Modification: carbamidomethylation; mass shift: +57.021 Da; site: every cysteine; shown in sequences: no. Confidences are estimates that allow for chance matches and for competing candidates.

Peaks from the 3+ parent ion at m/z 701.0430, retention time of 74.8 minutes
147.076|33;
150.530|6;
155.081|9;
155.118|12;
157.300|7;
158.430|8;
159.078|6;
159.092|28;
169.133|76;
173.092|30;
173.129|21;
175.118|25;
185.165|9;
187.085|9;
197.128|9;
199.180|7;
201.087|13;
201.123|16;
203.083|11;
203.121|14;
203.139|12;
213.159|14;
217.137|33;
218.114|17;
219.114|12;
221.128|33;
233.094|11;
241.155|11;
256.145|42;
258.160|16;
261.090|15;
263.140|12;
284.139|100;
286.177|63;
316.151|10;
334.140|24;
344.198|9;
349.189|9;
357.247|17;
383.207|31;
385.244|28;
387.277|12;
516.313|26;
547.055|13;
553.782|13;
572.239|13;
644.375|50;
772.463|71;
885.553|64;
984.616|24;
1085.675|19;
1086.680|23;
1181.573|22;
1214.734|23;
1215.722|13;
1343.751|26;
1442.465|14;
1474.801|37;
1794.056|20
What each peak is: 175.12 = y(1); 387.28 = y(3); 516.31 = y(4); 644.38 = y(5); 772.46 = y(6); 885.55 = y(7); 984.62 = y(8); 1085.68 = y(9); 1214.73 = y(10); 1343.75 = y(11); 1474.80 = y(12); 217.14 = a(2); 383.21 = int(PWV); 159.09 = W immonium; 1086.68 = y(9) iso1
Best hit: LMPWVMEETVIKQELVR - secure, 99%
Modifications: none
Molecular formula: C95H157N23O26S2
Precursor error: -1.9 ppm
Share of listed intensity explained: 36%
Backbone bonds with an ion: 11 of 16
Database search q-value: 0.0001
Source protein: Cullin-associated NEDD8-dissociated protein 1, C-terminal part (MMYC01_205763, A0A175W2L0)
Observed mass: 2100.107 Da

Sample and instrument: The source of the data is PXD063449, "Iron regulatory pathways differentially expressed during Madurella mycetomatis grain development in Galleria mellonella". Sample source (organism): Madurella mycetomatis. Sample details: strain: MM55; material: mycelia; treatment: iron limitation; time: 7 days; medium: iron-deplete yeast nitrogen base with glucose and glutamine, pH 6.5; extract: SDS lysate, FASP tryptic digest. Protein digestion was performed with trypsin. Tandem mass spectra were obtained on Q Exactive by means of HCD fragmentation.